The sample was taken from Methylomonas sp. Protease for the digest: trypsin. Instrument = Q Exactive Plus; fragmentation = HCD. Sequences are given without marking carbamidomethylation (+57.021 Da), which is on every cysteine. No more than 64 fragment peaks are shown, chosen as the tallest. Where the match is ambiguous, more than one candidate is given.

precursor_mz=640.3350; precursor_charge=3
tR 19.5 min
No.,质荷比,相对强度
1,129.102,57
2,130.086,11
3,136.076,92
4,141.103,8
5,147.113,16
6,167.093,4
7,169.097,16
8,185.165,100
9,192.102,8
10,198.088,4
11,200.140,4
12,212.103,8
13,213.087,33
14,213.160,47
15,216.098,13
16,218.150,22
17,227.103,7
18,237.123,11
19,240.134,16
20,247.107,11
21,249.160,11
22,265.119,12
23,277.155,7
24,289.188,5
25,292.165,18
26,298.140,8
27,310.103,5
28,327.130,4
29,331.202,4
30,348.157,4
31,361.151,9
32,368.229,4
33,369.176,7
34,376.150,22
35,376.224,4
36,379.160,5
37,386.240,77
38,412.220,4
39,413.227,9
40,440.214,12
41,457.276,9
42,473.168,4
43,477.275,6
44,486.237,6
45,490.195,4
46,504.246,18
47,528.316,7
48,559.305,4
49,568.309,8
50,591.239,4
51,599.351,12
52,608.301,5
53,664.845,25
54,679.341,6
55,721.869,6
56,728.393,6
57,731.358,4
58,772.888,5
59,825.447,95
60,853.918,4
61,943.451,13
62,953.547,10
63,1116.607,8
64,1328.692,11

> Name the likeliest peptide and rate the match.
VLYTNPDYKPEAAAPAAK
Estimated confidence: 0.99

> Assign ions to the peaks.
147.113 is y1 +K, 218.150 is y2 +A, 289.188 is y3 +A, 386.240 is y4 +P, 457.276 is y5 +A, 528.316 is y6 +A, 599.351 is y7 +A, 728.393 is y8 +E, 825.447 is y9 +P, 413.227 is y9(2+), 953.547 is y10 +K, 1116.607 is y11 +Y, 1328.692 is y13 +PD, 664.845 is y13(2+), 721.869 is y14(2+) +N, 853.918 is y16(2+) +YT, 213.160 is b2 +VL, 376.224 is b3 +Y, 477.275 is b4 +T, 129.102 is y1-H2O, 130.086 is y1-NH3, 200.140 is y2-H2O, 368.229 is y4-H2O, 185.165 is a2, 141.103 is AP-CO internal, 169.097 is AP internal, 198.088 is TN-H2O internal, 212.103 is NP internal, 213.087 is PD internal, 216.098 is TN internal, 227.103 is PE internal, 237.123 is YT-CO internal, 240.134 is AAP internal, 247.107 is YT-H2O internal, 249.160 is LY-CO internal, 265.119 is YT internal, 277.155 is LY internal, 292.165 is YK internal, 298.140 is PEA internal, 327.130 is NPD internal, 361.151 is YTN-H2O internal, 369.176 is PEAA internal, 376.150 is PDY internal, 379.160 is YTN internal, 440.214 is PEAAA internal, 490.195 is NPDY internal, 504.246 is PDYK internal, 136.076 is immonium Y

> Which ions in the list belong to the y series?
y1, y2, y3, y4, y5, y6, y7, y8, y9, y10, y11, y13, y14 and y16.